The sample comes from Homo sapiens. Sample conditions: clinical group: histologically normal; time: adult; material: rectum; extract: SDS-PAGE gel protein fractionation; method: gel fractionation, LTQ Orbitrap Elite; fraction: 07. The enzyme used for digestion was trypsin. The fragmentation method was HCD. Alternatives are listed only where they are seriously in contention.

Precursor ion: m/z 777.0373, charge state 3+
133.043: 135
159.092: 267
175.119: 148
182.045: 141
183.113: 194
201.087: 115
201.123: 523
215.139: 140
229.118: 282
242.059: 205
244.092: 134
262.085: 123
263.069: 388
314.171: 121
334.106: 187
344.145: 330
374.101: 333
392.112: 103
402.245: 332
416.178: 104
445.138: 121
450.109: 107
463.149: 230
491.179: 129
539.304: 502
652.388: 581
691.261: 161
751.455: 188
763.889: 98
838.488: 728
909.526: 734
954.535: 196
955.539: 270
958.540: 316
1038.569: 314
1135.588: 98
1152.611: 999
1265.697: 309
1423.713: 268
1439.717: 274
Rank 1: [Carbamyl]-AEDMAELTC[Carbamidomethyl]LNEASVLHNLR
Confidence in the match: high
Mods: carbamylation on the N-terminus and carbamidomethylation on C9; Calculated mass: 2328.0838 Da; Explained intensity: 53%; From protein: Myosin-14 (MYH14, Q7Z406); Location: 107-126; Neutral mass: 2328.090 Da
Identified fragments: [(133.04, "immonium C(cam)"), (175.12, "y1"), (201.09, "int AE"), (215.14, "int LT"), (244.09, "b2"), (262.09, "int TC[Carbamidomethyl]"), (314.17, "int AEL"), (402.25, "y3"), (539.30, "y4"), (652.39, "y5"), (751.46, "y6"), (763.89, "y13²⁺"), (838.49, "y7"), (909.53, "y8"), (1038.57, "y9"), (1135.59, "y10-NH3"), (1152.61, "y10"), (1265.70, "y11")]